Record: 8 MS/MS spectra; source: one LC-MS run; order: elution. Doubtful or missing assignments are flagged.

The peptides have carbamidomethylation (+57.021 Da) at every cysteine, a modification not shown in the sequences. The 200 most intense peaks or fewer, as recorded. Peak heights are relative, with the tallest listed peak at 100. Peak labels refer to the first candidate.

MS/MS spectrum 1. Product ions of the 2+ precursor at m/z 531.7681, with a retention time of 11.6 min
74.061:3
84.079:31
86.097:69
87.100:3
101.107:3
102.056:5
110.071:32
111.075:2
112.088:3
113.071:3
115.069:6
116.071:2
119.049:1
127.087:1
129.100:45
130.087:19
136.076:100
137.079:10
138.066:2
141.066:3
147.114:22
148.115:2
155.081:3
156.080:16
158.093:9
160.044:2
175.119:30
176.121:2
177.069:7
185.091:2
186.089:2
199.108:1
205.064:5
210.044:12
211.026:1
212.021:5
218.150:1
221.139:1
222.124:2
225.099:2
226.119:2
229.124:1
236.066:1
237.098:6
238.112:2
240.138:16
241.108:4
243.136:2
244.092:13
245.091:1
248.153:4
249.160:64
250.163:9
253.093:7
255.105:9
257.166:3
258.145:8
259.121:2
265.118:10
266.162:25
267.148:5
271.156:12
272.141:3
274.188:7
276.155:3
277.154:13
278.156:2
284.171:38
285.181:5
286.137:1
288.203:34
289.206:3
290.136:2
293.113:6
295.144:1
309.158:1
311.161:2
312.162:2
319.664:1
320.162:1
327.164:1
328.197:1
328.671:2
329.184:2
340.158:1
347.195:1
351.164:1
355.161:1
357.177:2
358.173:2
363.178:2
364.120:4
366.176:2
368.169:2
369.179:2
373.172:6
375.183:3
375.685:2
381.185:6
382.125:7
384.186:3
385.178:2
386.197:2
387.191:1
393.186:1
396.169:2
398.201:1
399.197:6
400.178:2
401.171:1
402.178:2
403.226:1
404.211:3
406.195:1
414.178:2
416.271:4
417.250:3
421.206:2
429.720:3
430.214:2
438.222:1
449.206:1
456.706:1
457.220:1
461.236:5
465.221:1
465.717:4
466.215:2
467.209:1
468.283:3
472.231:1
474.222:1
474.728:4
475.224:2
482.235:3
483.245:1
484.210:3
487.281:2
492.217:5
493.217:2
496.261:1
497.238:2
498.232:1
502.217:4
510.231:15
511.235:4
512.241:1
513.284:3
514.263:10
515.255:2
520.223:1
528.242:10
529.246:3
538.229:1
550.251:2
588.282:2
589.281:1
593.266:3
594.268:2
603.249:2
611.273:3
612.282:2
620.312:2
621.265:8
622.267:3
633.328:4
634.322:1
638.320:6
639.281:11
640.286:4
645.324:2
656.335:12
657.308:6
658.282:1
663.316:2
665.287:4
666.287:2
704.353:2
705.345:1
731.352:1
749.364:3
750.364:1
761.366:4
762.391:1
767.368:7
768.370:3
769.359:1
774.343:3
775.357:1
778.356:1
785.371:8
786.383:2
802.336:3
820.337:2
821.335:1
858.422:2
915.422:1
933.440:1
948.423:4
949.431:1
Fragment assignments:
- Imm-Y, 136.076
- Imm-L/I, 86.097
- a2+, 249.160
- y2+, 284.171
- Imm-H, 110.071
- Imm-K-NH3, 84.079
- y2-H2O+, 266.162
- y1+, 147.114
- y1-NH3+, 130.087
- y4-H2O+, 510.231
- b2+, 277.154
- y5+, 656.335
- int(YE-CO), 265.118
- y4+, 528.242
- Imm-Y isotope, 137.079
- a2+ isotope, 250.163
- y6+, 785.371
- int(EK), 258.145
- y6-H2O+, 767.368
- int(DH), 253.093
- int(KED), 373.172
- y3+, 399.197
- y5-H2O+, 638.320
- y3-H2O+, 381.185
- int(YE), 293.113
- y2-NH3+, 267.148
- Imm-E, 102.056
- y7++, 474.728
- int(EKED), 502.217
- y7+, 948.423
- y4-H2O+ isotope, 511.235
- y7-H2O++, 465.717
- y6-H2O++, 384.186
- Imm-L/I isotope, 87.100
- y6-H2O+ isotope, 768.370
- y4+ isotope, 529.246
- Imm-K, 101.107
- Imm-H isotope, 111.075
- b2+ isotope, 278.156
- int(DH-CO), 225.099
- y7-H2O++ isotope, 466.215
- y1+ isotope, 148.115
- int(YEK), 421.206
- b5-H2O+, 645.324
- int(YEKE), 550.251
- y5++, 328.671
- b7+, 915.422
- b3+, 406.195
- y4-H2O+ 2nd isotope, 512.241
- b6+, 778.356
- int(KED-H2O), 355.161
- y5-NH3++, 320.162
- y6++, 393.186
- b7-H2O++, 449.206
- a6+, 750.364
- y7+ isotope, 949.431
- y5-H2O++, 319.664
Candidate: LYEKEDHK as its M+1 isotope
Certainty: 0.99
Other possibilities: none in contention

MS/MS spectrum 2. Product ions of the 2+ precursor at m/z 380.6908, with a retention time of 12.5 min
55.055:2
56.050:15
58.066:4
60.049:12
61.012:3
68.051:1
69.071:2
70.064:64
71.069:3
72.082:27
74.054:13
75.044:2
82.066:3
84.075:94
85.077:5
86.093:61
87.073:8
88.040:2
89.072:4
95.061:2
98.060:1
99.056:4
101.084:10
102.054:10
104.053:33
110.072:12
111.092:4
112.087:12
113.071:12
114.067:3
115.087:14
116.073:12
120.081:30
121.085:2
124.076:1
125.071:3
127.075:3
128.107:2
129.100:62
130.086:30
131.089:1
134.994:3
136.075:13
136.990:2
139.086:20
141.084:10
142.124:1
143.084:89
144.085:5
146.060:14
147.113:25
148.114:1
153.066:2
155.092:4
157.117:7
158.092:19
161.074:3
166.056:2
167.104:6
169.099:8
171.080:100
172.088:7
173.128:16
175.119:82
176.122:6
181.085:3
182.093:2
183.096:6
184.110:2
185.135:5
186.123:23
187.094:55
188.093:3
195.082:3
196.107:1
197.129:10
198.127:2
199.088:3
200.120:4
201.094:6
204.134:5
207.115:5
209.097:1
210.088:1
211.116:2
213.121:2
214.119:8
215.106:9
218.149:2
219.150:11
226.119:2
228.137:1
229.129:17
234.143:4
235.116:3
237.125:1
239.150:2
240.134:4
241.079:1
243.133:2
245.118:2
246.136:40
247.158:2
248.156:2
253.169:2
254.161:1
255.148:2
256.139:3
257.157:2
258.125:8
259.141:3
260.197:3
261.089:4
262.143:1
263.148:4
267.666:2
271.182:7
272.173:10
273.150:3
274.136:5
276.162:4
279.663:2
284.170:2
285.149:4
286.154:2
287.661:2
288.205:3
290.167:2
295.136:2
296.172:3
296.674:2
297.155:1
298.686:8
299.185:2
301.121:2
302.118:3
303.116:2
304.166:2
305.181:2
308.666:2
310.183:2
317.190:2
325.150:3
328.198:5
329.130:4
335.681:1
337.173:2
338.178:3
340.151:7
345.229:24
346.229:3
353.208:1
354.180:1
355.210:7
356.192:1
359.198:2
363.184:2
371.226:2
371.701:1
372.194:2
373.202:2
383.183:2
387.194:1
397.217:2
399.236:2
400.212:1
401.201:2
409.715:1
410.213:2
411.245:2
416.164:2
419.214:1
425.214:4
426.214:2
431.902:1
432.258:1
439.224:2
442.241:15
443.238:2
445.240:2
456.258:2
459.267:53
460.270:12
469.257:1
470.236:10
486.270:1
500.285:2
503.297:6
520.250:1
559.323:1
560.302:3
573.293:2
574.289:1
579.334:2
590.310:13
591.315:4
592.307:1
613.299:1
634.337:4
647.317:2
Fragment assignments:
- b2+, 171.080
- a2+, 143.084
- y1+, 175.119
- y4+, 459.267
- Imm-M, 104.053
- Imm-V, 72.082
- y3+, 345.229
- y1-NH3+, 158.092
- y2-NH3+, 229.129
- y4-NH3+, 442.241
- y5+, 590.310
- y4+ isotope, 460.270
- Imm-R-NH3, 112.087
- y1+ isotope, 176.122
- y3-NH3+, 328.198
- y5+ isotope, 591.315
- b3+, 302.118
- y3+ isotope, 346.229
- b4+, 416.164
- b2-H2O+, 153.066
- int(GMN), 303.116
- y5-NH3+, 573.293
Candidate: [Delta:H(2)C(2)]-SGMNVAR
Certainty: 0.85
Other possibilities: none in contention

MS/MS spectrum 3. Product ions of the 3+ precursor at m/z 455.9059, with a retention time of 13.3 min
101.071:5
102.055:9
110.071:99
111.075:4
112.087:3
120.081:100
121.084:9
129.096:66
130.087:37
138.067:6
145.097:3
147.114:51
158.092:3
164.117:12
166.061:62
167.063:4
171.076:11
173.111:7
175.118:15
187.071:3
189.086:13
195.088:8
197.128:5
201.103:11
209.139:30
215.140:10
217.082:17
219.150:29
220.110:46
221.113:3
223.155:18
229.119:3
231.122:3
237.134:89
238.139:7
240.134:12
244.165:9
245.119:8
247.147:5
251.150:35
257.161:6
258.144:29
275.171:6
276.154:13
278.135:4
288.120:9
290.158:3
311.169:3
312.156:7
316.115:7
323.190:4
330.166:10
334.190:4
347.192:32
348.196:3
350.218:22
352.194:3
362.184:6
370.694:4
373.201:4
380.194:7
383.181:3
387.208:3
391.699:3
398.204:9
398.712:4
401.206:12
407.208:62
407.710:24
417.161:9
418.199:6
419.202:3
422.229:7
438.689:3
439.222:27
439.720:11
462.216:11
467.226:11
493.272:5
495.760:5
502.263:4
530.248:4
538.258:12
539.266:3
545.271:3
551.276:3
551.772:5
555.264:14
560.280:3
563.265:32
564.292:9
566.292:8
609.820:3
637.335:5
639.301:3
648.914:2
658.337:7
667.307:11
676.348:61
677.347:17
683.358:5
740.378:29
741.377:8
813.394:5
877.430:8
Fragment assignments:
- Imm-F, 120.081
- Imm-H, 110.071
- a2+, 219.150
- y6+, 740.378
- y7++, 439.222
- y1+, 175.118
- y4+, 555.264
- y7++ isotope, 439.720
- Imm-F isotope, 121.084
- Imm-E, 102.055
- y7+, 877.430
- y6+ isotope, 741.377
- int(EIH), 380.194
- y6-NH3++, 362.184
- y3+, 418.199
- b6+, 683.358
- y8++, 495.760
- y9-NH3++, 551.772
- b2+, 247.147
- y4++, 278.135
- Imm-H isotope, 111.075
- y6++, 370.694
- y10++, 609.820
- y9-H2O++, 551.276
- y9++, 560.280
- y1-NH3+, 158.092
- y3+ isotope, 419.202
- Imm-R-NH3, 112.087
Candidate: FVEIHGKHNER
Certainty: 0.99
Other possibilities: none in contention

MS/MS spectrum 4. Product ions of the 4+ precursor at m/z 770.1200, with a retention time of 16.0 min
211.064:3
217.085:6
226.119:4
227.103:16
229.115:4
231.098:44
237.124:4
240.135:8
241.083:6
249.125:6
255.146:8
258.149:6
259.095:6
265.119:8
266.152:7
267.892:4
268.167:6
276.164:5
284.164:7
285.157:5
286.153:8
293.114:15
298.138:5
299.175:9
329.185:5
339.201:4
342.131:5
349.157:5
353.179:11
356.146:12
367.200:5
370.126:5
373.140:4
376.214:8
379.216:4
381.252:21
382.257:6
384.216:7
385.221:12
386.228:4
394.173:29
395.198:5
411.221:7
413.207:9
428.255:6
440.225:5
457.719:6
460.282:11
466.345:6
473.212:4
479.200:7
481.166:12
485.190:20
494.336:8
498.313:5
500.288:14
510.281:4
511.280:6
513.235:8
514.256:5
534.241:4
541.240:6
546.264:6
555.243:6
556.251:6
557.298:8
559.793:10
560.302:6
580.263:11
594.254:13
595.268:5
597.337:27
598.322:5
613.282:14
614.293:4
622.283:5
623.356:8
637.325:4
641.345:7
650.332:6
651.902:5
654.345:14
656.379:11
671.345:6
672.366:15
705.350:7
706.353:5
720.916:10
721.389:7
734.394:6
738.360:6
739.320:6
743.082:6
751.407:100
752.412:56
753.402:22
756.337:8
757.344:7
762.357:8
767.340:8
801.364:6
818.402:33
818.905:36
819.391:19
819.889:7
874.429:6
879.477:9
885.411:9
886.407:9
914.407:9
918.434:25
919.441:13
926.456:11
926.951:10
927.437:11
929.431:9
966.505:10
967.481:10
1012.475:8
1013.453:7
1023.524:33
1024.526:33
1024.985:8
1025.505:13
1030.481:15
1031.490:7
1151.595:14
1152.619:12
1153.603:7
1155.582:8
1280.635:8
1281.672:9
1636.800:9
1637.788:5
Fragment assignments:
- y7+, 751.407
- y7+ isotope, 752.412
- y15++ isotope, 818.905
- y10+, 1023.524
- y15++, 818.402
- y10+ isotope, 1024.526
- y5+, 597.337
- int(EPEE), 485.190
- b9+, 1030.481
- y4+, 500.288
- y6+, 654.345
- y11+, 1151.595
- int(PEEEK), 613.282
- int(EPE), 356.146
- y3-H2O+, 385.221
- y17++, 926.456
- y18-NH3++, 967.481
- y9+, 966.505
- y17++ isotope, 926.951
- y5++, 299.175
- int(PVSE), 413.207
- b8+, 929.431
- y8+, 879.477
- b5+, 557.298
- b9-H2O+, 1012.475
- y7++, 376.214
- y12+, 1280.635
- y2-H2O+, 286.153
- b9+ isotope, 1031.490
- b9-NH3+, 1013.453
- y13++, 705.350
- int(PVS), 284.164
- int(PVS-H2O), 266.152
- b4-NH3+, 411.221
- y16-NH3++, 874.429
- y7-NH3+, 734.394
- b4+, 428.255
- b7+, 801.364
- b3+, 329.185
- y7-H2O++, 367.200
- y6-NH3+, 637.325
- int(N[Deamidated]EQ), 373.140
- y3-H2O+ isotope, 386.228
Candidate: AKEVEN[Deamidated]EQTPVSEPEEEKGSQPGPPVER
Certainty: 0.65
Other possibilities: AKEVENEQ[Deamidated]TPVSEPEEEKGSQPGPPVER (0.25)
The fragments leave the site open.

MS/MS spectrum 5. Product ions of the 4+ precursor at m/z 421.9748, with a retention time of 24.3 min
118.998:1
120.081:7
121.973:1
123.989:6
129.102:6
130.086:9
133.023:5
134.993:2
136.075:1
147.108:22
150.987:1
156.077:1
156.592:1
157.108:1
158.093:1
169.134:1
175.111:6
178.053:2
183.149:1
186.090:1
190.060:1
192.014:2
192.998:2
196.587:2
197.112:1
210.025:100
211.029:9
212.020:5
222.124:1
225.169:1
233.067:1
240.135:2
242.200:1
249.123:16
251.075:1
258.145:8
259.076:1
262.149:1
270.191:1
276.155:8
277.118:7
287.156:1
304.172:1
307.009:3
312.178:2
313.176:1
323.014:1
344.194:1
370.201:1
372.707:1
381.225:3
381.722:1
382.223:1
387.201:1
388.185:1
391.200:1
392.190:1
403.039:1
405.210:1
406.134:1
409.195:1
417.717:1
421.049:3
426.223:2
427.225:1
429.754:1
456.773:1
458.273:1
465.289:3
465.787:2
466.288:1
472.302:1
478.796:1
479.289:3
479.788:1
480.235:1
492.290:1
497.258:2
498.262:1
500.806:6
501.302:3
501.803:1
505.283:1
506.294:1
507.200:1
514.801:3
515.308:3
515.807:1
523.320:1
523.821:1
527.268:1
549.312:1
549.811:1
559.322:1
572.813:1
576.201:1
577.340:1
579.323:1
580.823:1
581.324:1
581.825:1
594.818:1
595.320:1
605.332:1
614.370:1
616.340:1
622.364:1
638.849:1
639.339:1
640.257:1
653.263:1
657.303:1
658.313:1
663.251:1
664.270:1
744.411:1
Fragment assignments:
- Imm-F, 120.081
- b6++, 381.225
- b8++, 479.289
- b9++, 514.801
- b9++ isotope, 515.308
- y2+, 312.178
- y3+, 426.223
- y4+, 497.258
- b8++ isotope, 479.788
- b10++, 594.818
- y4-NH3+, 480.235
- y3-NH3+, 409.195
- b7++, 429.754
- b6-NH3+, 744.411
- y5-NH3+, 640.257
- b6-NH3++, 372.707
- b5+, 605.332
- b10++ isotope, 595.320
- b4+, 458.273
- y2++, 156.592
- y4+ isotope, 498.262
- y1-NH3+, 158.093
- b9-NH3++, 506.294
- b2+, 270.191
- b9++ 2nd isotope, 515.807
- y3+ isotope, 427.225
- a2+, 242.200
- p-NH3++++, 417.717
- y1-H2O+, 157.108
Candidate: RLTSFRPVACANHR
Certainty: 0.90
Other possibilities: none in contention

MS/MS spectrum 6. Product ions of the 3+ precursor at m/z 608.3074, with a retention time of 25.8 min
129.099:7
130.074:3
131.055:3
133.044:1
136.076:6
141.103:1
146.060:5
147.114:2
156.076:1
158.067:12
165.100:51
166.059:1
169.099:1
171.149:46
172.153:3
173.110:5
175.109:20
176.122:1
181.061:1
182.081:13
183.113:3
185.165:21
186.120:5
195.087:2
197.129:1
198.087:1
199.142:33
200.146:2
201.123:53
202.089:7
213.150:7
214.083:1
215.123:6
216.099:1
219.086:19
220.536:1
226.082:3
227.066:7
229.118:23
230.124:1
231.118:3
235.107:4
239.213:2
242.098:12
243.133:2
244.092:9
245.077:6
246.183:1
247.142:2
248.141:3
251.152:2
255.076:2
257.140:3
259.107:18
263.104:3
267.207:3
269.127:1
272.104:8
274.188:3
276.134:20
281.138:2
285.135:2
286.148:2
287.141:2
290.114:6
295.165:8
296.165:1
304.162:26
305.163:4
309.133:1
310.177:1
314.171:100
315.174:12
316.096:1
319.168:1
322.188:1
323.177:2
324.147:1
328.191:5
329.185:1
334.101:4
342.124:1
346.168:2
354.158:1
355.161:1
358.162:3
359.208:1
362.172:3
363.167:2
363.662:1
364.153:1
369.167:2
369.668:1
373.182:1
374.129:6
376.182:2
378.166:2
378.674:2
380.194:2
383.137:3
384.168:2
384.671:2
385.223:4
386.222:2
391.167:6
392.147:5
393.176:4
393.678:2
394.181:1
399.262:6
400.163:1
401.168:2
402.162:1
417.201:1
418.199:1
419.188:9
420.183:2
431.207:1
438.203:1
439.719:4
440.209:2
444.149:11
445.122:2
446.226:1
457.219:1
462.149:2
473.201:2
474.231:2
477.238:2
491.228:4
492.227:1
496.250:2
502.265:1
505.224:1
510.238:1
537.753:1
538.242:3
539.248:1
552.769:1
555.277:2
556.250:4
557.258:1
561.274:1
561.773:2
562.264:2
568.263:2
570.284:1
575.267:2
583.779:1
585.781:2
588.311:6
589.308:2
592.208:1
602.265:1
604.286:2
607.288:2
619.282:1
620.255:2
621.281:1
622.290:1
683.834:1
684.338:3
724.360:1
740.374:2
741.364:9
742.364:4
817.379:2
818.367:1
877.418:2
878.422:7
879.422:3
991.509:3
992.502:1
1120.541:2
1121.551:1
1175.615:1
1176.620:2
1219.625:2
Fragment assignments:
- y2+, 304.162
- a2+, 185.165
- y6+, 741.364
- y3+, 419.188
- y7+, 878.422
- y2+ isotope, 305.163
- y4+, 556.250
- y6+ isotope, 742.364
- y7++, 439.719
- y4-H2O+, 538.242
- y5+, 684.338
- y7+ isotope, 879.422
- y8+, 991.509
- y9+, 1120.541
- y8++, 496.250
- y2-H2O+, 286.148
- b5+, 604.286
- y10+, 1219.625
- b10++, 570.284
- y9+ isotope, 1121.551
- y11++, 683.834
- y4+ isotope, 557.258
- y3-NH3+, 402.162
- y7-NH3++, 431.207
- y4-H2O+ isotope, 539.248
- b10-H2O++, 561.274
Candidate: VLEDFVEIHGKHN[Deamidated]ER
Certainty: 0.90
Other possibilities: none in contention

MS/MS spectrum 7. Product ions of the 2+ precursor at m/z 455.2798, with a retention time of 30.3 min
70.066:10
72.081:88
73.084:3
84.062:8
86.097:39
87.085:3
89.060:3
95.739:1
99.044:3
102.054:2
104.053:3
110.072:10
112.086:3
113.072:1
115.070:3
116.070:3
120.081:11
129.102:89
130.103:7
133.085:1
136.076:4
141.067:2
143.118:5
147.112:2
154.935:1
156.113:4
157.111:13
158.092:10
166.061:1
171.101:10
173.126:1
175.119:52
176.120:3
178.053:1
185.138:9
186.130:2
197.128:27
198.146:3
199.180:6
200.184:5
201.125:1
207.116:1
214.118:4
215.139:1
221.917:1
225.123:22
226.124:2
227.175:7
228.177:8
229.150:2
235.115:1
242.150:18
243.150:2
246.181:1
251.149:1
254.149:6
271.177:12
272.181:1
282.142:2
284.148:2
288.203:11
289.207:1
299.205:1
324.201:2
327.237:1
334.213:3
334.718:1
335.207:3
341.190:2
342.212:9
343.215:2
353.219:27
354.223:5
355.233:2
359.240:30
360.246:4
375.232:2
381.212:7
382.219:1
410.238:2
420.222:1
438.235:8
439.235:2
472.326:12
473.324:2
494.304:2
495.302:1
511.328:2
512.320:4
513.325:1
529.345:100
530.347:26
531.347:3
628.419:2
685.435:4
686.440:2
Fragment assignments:
- y5+, 529.345
- Imm-V, 72.081
- y1+, 175.119
- Imm-L/I, 86.097
- y3+, 359.240
- a4+, 353.219
- a2+, 197.128
- y5+ isotope, 530.347
- b2+, 225.123
- int(GLA), 242.150
- y4+, 472.326
- y2-NH3+, 271.177
- y2+, 288.203
- y1-NH3+, 158.092
- y3-NH3+, 342.212
- b5+, 438.235
- b4+, 381.212
- a3+, 254.149
- a4+ isotope, 354.223
- y3+ isotope, 360.246
- y5-NH3+, 512.320
- y7+, 685.435
- int(GVG), 214.118
- Imm-V isotope, 73.084
- y1+ isotope, 176.120
- y5+ 2nd isotope, 531.347
- Imm-R-NH3, 112.086
- y6+, 628.419
- b2+ isotope, 226.124
- a5+, 410.238
- Imm-E, 102.054
- b5+ isotope, 439.235
- int(GLAL), 355.233
- b3+, 282.142
- y7+ isotope, 686.440
- y3-NH3+ isotope, 343.215
- int(GLA) isotope, 243.150
- b4+ isotope, 382.219
- b5-H2O+, 420.222
- y2+ isotope, 289.207
- y5-NH3+ isotope, 513.325
- y2-NH3+ isotope, 272.181
Candidate: [Glu->pyro-Glu]-ELGVGLALR
Certainty: 0.75
Other possibilities: none in contention

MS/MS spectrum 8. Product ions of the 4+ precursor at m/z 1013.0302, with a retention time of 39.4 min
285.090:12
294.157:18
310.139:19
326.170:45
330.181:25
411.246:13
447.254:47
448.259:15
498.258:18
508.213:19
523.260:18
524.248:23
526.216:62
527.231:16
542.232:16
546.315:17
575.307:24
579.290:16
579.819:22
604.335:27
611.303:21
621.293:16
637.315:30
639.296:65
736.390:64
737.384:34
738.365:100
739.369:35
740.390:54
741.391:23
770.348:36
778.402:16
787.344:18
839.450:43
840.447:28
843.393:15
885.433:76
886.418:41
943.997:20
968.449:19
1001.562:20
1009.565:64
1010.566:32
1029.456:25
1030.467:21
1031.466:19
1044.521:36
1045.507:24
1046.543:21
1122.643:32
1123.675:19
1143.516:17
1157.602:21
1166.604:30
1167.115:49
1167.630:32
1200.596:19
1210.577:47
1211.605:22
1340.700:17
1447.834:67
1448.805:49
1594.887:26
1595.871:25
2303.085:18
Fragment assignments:
- y14+, 1447.834
- y10+, 1009.565
- y7+, 740.390
- y22++ isotope, 1167.115
- b4+, 447.254
- y8+, 839.450
- b7-NH3+, 770.348
- y11+, 1122.643
- y10+ isotope, 1010.566
- y22++, 1166.604
- y8+ isotope, 840.447
- y15+, 1594.887
- b3-H2O+, 330.181
- b5+, 575.307
- y7+ isotope, 741.391
- b11-H2O+, 1211.605
- y22-H2O++, 1157.602
- y5+, 546.315
- b4+ isotope, 448.259
Candidate: LFSVQPDSLLEDCLVPPDSEIVFPLDIGIVGHVAQTK as its M+1 isotope
Certainty: 0.60
Other possibilities: none in contention

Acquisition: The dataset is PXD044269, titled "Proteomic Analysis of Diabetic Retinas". In terms of species, the sample is from Mus musculus. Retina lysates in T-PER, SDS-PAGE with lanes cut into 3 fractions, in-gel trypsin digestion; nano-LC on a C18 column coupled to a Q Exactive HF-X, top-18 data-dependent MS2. Sample details: strain: C57BL/6J; material: retina; extract: global proteome (no glycan enrichment). The protein sample was treated with trypsin for digestion.